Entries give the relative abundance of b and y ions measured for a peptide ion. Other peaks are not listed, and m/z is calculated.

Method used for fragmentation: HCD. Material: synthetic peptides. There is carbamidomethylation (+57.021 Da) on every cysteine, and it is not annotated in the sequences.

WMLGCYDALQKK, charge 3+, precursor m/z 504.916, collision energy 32
147.113, int 240 (y1)
258.679, int 38 (y4++)
275.208, int 316 (y2)
294.197, int 215 (y5++)
318.127, int 215 (b2)
351.711, int 63 (y6++)
403.266, int 253 (y3)
431.211, int 38 (b3)
433.243, int 101 (y7++)
488.233, int 165 (b4)
513.258, int 392 (y8++)
516.350, int 329 (y4)
541.769, int 962 (y9++)
587.388, int 570 (y5)
598.311, int 1000 (y10++)
648.263, int 51 (b5)
663.831, int 494 (y11++)
702.414, int 595 (y6)
811.327, int 13 (b6)
865.478, int 481 (y7)
926.354, int 13 (b7)
1025.508, int 139 (y8)
1082.530, int 519 (y9)
1195.614, int 38 (y10)

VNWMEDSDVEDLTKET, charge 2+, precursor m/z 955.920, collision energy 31
120.066, int 34 (y1)
214.119, int 1000 (b2)
249.108, int 46 (y2)
377.203, int 414 (y3)
400.198, int 1000 (b3)
478.251, int 310 (y4)
531.238, int 80 (b4)
591.335, int 184 (y5)
660.281, int 57 (b5)
706.362, int 230 (y6)
756.325, int 23 (y13++)
775.308, int 34 (b6)
835.404, int 184 (y7)
849.364, int 46 (y14++)
862.340, int 11 (b7)
934.473, int 115 (y8)
977.367, int 57 (b8)
1049.500, int 103 (y9)
1076.435, int 23 (b9)
1136.532, int 195 (y10)
1251.559, int 322 (y11)
1320.505, int 23 (b11)
1380.601, int 506 (y12)
1511.642, int 322 (y13)
1697.721, int 80 (y14)
1811.764, int 11 (y15)

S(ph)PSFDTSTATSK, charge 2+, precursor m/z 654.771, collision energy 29
147.113, int 140 (y1)
234.145, int 290 (y2)
265.058, int 340 (b2)
335.193, int 210 (y3)
352.090, int 90 (b3)
406.230, int 90 (y4)
479.230, int 20 (y9++)
507.277, int 130 (y5)
571.272, int 310 (y11++)
594.309, int 250 (y6)
695.357, int 570 (y7)
810.384, int 980 (y8)
957.452, int 1000 (y9)
1044.484, int 290 (y10)
1141.537, int 30 (y11)

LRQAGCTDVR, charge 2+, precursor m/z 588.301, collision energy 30
175.119, int 71 (y1)
274.187, int 1000 (y2)
902.415, int 964 (b8)
906.410, int 36 (y8)

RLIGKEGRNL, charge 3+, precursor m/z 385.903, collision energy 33
132.102, int 30 (y1)
246.145, int 20 (y2)
270.192, int 450 (b2)
349.221, int 110 (b6++)
358.706, int 30 (y6++)
383.277, int 240 (b3)
387.217, int 20 (y7++)
402.246, int 30 (y3)
440.298, int 670 (b4)
455.783, int 30 (b8++)
459.267, int 690 (y4)
500.301, int 20 (y9++)
512.804, int 50 (b9++)
568.393, int 160 (b5)
588.310, int 1000 (y5)
716.405, int 60 (y6)
773.426, int 120 (y7)

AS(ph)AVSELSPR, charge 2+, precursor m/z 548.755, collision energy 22
175.119, int 40 (y1)
239.043, int 50 (b2)
272.172, int 160 (y2)
310.080, int 30 (b3)
344.685, int 10 (y6++)
359.204, int 300 (y3)
394.219, int 20 (y7++)
409.148, int 170 (b4)
429.738, int 10 (y8++)
472.288, int 250 (y4)
601.330, int 200 (y5)
625.223, int 20 (b6)
688.362, int 1000 (y6)
738.307, int 20 (b7)
787.431, int 200 (y7)
858.468, int 90 (y8)

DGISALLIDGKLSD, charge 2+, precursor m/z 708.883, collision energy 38
134.045, int 224 (y1)
173.056, int 282 (b2)
221.077, int 612 (y2)
286.140, int 1000 (b3)
334.161, int 153 (y3)
373.172, int 365 (b4)
444.209, int 741 (b5)
462.256, int 388 (y4)
519.277, int 847 (y5)
557.293, int 541 (b6)
634.304, int 753 (y6)
670.377, int 188 (b7)
747.388, int 506 (y7)
783.461, int 24 (b8)
860.472, int 306 (y8)
973.556, int 153 (y9)
1044.594, int 59 (y10)
1131.626, int 106 (y11)
1196.688, int 35 (b12)